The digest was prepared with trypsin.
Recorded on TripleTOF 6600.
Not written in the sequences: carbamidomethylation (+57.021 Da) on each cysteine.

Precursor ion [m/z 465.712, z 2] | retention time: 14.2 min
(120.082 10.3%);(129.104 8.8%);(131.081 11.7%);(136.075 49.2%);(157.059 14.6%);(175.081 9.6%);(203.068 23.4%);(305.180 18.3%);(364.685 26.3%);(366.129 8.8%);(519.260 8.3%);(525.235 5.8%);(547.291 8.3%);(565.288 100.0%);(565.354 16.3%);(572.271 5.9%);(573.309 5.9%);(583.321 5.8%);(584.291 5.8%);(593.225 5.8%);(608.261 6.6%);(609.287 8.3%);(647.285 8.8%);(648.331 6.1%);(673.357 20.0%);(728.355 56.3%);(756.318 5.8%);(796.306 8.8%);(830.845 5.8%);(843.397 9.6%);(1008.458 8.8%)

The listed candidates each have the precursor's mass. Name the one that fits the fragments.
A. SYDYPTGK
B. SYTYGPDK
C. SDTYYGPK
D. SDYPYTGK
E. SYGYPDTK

D: SDYPYTGK.

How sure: very likely
Fragment matches:
  136.075 immonium Y
  203.068 b2+
  305.180 y3+
  364.685 y6++
  366.129 b3+
  525.235 internal-YPYT
  547.291 y5-H2O+
  565.288 y5+
  728.355 y6+
  843.397 y7+